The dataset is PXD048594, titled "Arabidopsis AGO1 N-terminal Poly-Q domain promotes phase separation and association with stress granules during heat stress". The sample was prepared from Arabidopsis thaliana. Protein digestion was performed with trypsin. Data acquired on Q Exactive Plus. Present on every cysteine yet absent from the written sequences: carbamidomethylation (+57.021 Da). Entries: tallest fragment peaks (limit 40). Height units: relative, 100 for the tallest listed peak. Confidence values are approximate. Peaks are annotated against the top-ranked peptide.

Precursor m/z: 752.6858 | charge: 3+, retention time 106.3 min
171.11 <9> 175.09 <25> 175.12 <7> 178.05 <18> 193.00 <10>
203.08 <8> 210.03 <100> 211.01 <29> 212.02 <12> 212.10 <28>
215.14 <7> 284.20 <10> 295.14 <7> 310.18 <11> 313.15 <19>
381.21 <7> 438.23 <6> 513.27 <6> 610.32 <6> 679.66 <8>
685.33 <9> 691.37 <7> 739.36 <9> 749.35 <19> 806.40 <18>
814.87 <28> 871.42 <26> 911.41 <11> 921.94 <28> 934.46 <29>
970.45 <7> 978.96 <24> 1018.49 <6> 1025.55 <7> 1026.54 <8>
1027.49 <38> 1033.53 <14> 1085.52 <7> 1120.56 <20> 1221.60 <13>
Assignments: 310.18 (y2), 381.21 (y3), 438.23 (y4), 610.32 (y6), 739.36 (y7), 911.41 (y9), 749.35 (y14^2+), 814.87 (y15^2+), 871.42 (y16^2+), 921.94 (y17^2+), 978.96 (y18^2+), 1027.49 (y19^2+), 685.33 (y19^3+), 203.08 (b2), 970.45 (y18-NH3^2+), 175.09 (a2), 295.14 (int(PNT-H2O)), 313.15 (int(PNT))
Interpretation: AMPNTLMFRPADGN(deam)ETAGAYK (probable)
PTMs: deamidation on N14; Chemical formula: C97H150N26O32S2; Calculated mass: 2255.0351 Da; Precursor error: +0.2 ppm; Cleavages seen: 12 of 20